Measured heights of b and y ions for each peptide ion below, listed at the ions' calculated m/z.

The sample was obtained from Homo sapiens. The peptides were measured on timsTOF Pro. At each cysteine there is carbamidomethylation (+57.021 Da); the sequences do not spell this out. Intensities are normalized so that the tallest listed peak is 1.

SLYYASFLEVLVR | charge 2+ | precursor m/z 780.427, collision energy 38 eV
364.1867[1.00] [b3], 387.2714[0.43] [y3], 486.3398[0.41] [y4],
527.2500[0.68] [b4], 598.2872[0.23] [b5], 615.3824[0.90] [y5],
685.3192[0.08] [b6], 728.4665[0.25] [y6], 832.3876[0.40] [b7],
875.5349[0.08] [y7], 945.4716[0.35] [b8], 962.5670[0.32] [y8],
1033.6040[0.43] [y9], 1196.6674[0.59] [y10], 1359.7307[0.19] [y11]

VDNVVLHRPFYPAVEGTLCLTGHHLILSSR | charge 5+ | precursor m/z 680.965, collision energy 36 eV
215.1026[0.30] [b2], 262.1510[0.28] [y2], 288.1792[0.45] [y5^2],
329.1456[0.29] [b3], 349.1830[0.39] [y3], 413.2507[0.34] [y7^2],
428.2140[0.41] [b4], 462.2671[0.23] [y4], 481.7802[0.30] [y8^2],
510.2909[0.38] [y9^2], 527.2824[0.06] [b5], 560.8147[0.42] [y10^2],
575.3511[0.35] [y5], 589.3275[0.12] [b10^2], 617.3568[0.55] [y11^2],
640.3665[0.13] [b6], 670.8591[1.00] [b11^2], 688.4352[0.41] [y6],
697.3721[0.90] [y12^2], 719.3855[0.06] [b12^2], 753.9141[0.34] [y13^2],
754.9041[0.36] [b13^2], 777.4254[0.12] [b7], 804.4379[0.15] [y14^2],
804.4383[0.11] [b14^2], 825.4941[0.22] [y7], 832.9487[0.50] [y15^2],
897.4703[0.55] [y16^2], 947.0042[0.41] [y17^2], 947.9941[0.20] [b17^2],
962.5530[0.12] [y8], 982.5228[0.17] [y18^2], 1019.5745[0.26] [y9],
1031.0491[0.39] [y19^2], 1120.6222[0.16] [y10], 1340.7109[0.15] [b11]

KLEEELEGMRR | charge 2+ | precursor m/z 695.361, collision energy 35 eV
371.2289[0.83] [b3], 500.2715[0.62] [b4], 519.2820[0.81] [y4],
629.3141[0.76] [b5], 742.3981[1.00] [b6], 761.4087[0.76] [y6],
890.4512[0.19] [y7], 1019.4938[0.67] [y8], 1148.5365[0.19] [y9],
1215.6038[0.17] [b10]

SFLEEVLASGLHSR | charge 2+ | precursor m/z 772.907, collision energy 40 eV
235.1077[0.19] [b2], 262.1510[0.10] [y2], 348.1918[0.14] [b3],
399.2099[0.16] [y3], 477.2344[0.60] [b4], 512.2939[0.09] [y4],
569.3154[0.70] [y5], 606.2770[0.30] [b5], 656.3475[0.81] [y6],
705.3454[0.35] [b6], 727.3846[0.82] [y7], 818.4294[0.08] [b7],
840.4686[1.00] [y8], 889.4666[0.21] [b8], 939.5370[0.41] [y9],
1068.5796[0.21] [y10], 1197.6222[0.26] [y11], 1283.6631[0.04] [b12],
1310.7063[0.04] [y12]

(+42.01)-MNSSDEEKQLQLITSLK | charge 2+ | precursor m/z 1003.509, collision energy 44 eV
347.2289[0.80] [y3], 448.2766[0.48] [y4], 577.1923[1.00] [b5],
674.4447[0.48] [y6], 915.5873[1.00] [y8], 1043.6459[0.52] [y9],
1171.7408[0.52] [y10]

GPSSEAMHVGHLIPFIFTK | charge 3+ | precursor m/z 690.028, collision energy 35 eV
242.1135[0.06] [b3], 248.1605[0.12] [y2], 329.1456[0.04] [b4],
376.7207[0.10] [y6^2], 395.2289[0.21] [y3], 399.1660[0.08] [b8^2],
448.7002[0.05] [b9^2], 458.1881[0.11] [b5], 477.2109[0.04] [b10^2],
508.3130[0.20] [y4], 529.2253[0.08] [b6], 545.7404[0.27] [b11^2],
558.3342[0.11] [y9^2], 586.8450[0.08] [y10^2], 602.2824[0.19] [b12^2],
636.3792[0.08] [y11^2], 655.3813[0.09] [y5], 658.8244[0.12] [b13^2],
660.2657[0.03] [b7], 704.9086[0.18] [y12^2], 707.3508[0.07] [b14^2],
752.4341[1.00] [y6], 770.4289[0.11] [y13^2], 780.8850[0.11] [b15^2],
797.3246[0.08] [b8], 805.9474[0.17] [y14^2], 837.4271[0.03] [b16^2],
865.5182[0.22] [y7], 870.4687[0.22] [y15^2], 896.3931[0.10] [b9],
910.9612[0.02] [b17^2], 913.9847[0.22] [y16^2], 953.4146[0.11] [b10],
957.5007[0.41] [y17^2], 961.4851[0.02] [b18^2], 978.6023[0.11] [y8],
1006.0271[0.03] [y18^2], 1090.4735[0.05] [b11], 1115.6611[0.04] [y9],
1172.6826[0.12] [y10], 1203.5575[0.02] [b12], 1271.7511[0.05] [y11],
1316.6416[0.05] [b13], 1408.8099[0.02] [y12]

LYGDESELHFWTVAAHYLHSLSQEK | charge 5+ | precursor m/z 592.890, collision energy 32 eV
276.1554[0.16] [y2], 404.2140[0.73] [y3], 414.7141[0.95] [y7^2],
471.2562[0.88] [y8^2], 491.2460[0.95] [y4], 596.2695[0.30] [b10^2],
604.3301[0.78] [y5], 621.3173[1.00] [y10^2], 691.3621[0.33] [y6],
692.3544[0.16] [y12^2], 741.8886[0.66] [y13^2], 792.4125[0.30] [y14^2],
828.4210[0.69] [y7], 885.4521[0.51] [y15^2], 928.9338[0.48] [b16^2],
941.5051[0.67] [y8], 958.9863[0.44] [y16^2], 1148.5791[0.67] [y19^2],
1241.6273[0.70] [y10]

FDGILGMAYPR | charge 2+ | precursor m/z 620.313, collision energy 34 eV
263.1026[0.52] [b2], 272.1717[0.25] [y2], 320.1241[0.13] [b3],
433.2082[0.11] [b4], 435.2350[0.09] [y3], 506.2722[0.24] [y4],
546.2922[0.13] [b5], 603.3137[0.05] [b6], 637.3126[0.57] [y5],
694.3341[1.00] [y6], 805.3913[0.07] [b8], 807.4182[0.67] [y7],
920.5023[0.14] [y8], 977.5237[0.18] [y9], 1092.5507[0.08] [y10]

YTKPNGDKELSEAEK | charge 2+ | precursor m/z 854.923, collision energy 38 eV
276.1554[0.39] [y2], 347.1925[0.80] [y3], 393.2133[0.49] [b3],
476.2351[0.86] [y4], 563.2672[0.20] [y5], 676.3512[0.51] [y6],
776.3574[0.96] [b7], 933.4888[0.90] [y8], 1033.4949[1.00] [b9],
1233.6110[0.22] [b11], 1316.6328[0.41] [y12]

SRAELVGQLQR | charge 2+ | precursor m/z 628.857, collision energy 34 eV
303.1775[0.38] [y2], 416.2616[0.71] [y3], 444.2201[0.28] [b4],
544.3202[0.64] [y4], 557.3042[0.53] [b5], 601.3416[0.49] [y5],
656.3726[0.41] [b6], 700.4100[0.66] [y6], 813.4941[0.65] [y7],
841.4526[1.00] [b8], 1013.5738[0.29] [y9]

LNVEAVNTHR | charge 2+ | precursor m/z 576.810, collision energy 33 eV
228.1343[0.32] [b2], 312.1779[0.18] [y2], 327.2027[0.16] [b3],
413.2256[0.08] [y3], 456.2453[0.16] [b4], 527.2685[0.80] [y4],
527.2824[0.16] [b5], 626.3369[0.34] [y5], 626.3508[0.13] [b6],
697.3740[1.00] [y6], 740.3937[0.07] [b7], 826.4166[0.59] [y7],
925.4850[0.26] [y8], 1039.5280[0.03] [y9]

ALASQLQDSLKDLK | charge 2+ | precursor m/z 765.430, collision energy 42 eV
256.1656[0.64] [b3], 260.1969[0.40] [y2], 343.1976[0.19] [b4],
375.2238[0.36] [y3], 471.2562[0.57] [b5], 503.3188[0.52] [y4],
584.3402[0.45] [b6], 616.4028[0.27] [y5], 703.4349[1.00] [y6],
712.3988[0.26] [b7], 818.4618[0.63] [y7], 827.4258[0.11] [b8],
914.4578[0.04] [b9], 946.5204[0.44] [y8], 1027.5419[0.05] [b10],
1059.6045[0.45] [y9], 1155.6368[0.11] [b11], 1187.6631[0.20] [y10],
1270.6638[0.26] [b12], 1274.6951[0.14] [y11], 1345.7322[0.09] [y12],
1383.7478[0.05] [b13], 1458.8163[0.10] [y13]